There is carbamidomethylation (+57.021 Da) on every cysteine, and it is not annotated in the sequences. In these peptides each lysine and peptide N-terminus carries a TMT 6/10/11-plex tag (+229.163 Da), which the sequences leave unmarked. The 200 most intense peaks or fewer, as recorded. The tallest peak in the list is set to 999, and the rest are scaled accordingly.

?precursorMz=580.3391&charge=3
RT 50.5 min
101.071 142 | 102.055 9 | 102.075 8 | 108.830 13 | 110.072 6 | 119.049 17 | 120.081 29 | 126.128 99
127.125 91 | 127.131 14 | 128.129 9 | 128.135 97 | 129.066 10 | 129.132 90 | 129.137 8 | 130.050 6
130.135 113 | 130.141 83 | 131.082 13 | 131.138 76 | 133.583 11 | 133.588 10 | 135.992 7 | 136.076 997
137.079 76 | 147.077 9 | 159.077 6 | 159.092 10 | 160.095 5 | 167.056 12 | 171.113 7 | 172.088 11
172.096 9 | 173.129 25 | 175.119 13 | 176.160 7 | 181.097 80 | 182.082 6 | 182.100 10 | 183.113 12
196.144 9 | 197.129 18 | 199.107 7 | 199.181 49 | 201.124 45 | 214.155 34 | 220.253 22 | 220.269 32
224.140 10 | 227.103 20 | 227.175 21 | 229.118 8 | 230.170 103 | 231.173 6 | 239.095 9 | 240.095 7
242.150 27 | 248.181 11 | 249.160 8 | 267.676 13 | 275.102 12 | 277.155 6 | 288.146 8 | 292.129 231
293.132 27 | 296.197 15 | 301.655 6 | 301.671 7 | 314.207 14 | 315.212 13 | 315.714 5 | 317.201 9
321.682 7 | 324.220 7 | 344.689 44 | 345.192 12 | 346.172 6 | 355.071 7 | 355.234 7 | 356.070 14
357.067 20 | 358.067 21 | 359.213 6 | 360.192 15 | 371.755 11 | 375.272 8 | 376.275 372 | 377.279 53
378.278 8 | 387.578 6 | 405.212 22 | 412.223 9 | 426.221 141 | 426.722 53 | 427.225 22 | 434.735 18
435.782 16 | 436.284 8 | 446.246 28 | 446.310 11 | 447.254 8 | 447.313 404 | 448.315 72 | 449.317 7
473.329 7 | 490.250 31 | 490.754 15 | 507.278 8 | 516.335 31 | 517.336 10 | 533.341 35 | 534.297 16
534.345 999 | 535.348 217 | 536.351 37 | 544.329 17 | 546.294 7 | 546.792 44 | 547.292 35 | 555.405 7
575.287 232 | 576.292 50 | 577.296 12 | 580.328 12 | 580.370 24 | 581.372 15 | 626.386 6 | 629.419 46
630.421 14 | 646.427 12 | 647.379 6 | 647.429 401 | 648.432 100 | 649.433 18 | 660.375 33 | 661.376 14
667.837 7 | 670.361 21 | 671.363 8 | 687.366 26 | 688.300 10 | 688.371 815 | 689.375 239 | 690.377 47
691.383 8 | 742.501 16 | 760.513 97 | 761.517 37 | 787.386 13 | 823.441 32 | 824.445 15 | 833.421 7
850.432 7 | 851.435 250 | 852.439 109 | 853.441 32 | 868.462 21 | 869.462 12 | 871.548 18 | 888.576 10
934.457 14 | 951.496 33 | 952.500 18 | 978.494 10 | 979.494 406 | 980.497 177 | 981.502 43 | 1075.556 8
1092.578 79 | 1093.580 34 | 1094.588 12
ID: SEELYQLLSAK - high, 99%
Chemical formula: C73[13C]8H133N15[15N]2O24; Error: +2.1 ppm; Intensity explained: 86%; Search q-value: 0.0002; Source protein: Proline--tRNA ligase (proS, A0A6P1ZGF5); Position in protein: 490-500
Interpreted peaks:
101.071,Imm-Q
102.055,Imm-E
102.075,Imm-Q isotope
126.128,reporter ion
127.125,reporter ion
127.131,reporter ion
128.129,reporter ion
128.135,reporter ion
129.132,reporter ion
129.137,reporter ion
130.135,reporter ion
130.141,reporter ion
131.082,int SA-CO
131.138,reporter ion
136.076,Imm-Y
137.079,Imm-Y isotope
159.077,int SA
173.129,int LS-CO
183.113,int LS-H2O
199.181,int LL-CO
201.124,int LS
214.155,int QL-CO
227.175,int LL
230.170,intact tag
231.173,intact tag isotope
242.150,int QL
249.160,int LY-CO
267.676,y3^2
277.155,int LY
292.129,int YQ
293.132,int YQ isotope
296.197,int LLS-H2O
314.207,int LLS
317.201,b1
324.220,y4^2
355.234,int QLL
371.755,y5-H2O^2
376.275,y1
377.279,y1 isotope
405.212,int LYQ
435.782,y6-H2O^2
436.284,y6-H2O^2 isotope
446.246,b2
447.313,y2
448.315,y2 isotope
449.317,y2 2nd isotope
516.335,y3-H2O
517.336,y3-H2O isotope
534.345,y3
535.348,y3 isotope
536.351,y3 2nd isotope
575.287,b3
576.292,b3 isotope
577.296,b3 2nd isotope
629.419,y4-H2O
630.421,y4-H2O isotope
647.379,y9^2
647.429,y4
648.432,y4 isotope
649.433,y4 2nd isotope
660.375,a4
661.376,a4 isotope
670.361,b4-H2O
671.363,b4-H2O isotope
688.371,b4
689.375,b4 isotope
690.377,b4 2nd isotope
691.383,b4 3rd isotope
742.501,y5-H2O
760.513,y5
761.517,y5 isotope
823.441,a5
824.445,a5 isotope
833.421,b5-H2O
851.435,b5
852.439,b5 isotope
853.441,b5 2nd isotope
871.548,y6-NH3
888.576,y6
951.496,a6
952.500,a6 isotope
979.494,b6
980.497,b6 isotope
981.502,b6 2nd isotope
1075.556,b7-NH3
1092.578,b7
1093.580,b7 isotope
1094.588,b7 2nd isotope

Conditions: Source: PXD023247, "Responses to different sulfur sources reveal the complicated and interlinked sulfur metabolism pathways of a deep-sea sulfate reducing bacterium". Origin (species): Oceanidesulfovibrio marinus. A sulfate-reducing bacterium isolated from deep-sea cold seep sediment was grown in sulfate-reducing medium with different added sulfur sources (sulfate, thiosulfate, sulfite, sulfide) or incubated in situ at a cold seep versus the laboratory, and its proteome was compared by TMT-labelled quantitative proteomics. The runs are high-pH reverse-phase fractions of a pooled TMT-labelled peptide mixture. Conditions of this sample: run type: fraction series; strain: CS1; material: cells. Enzymatic digestion was performed using trypsin. The mass spectrometer used was Q Exactive Plus, with HCD as the fragmentation method.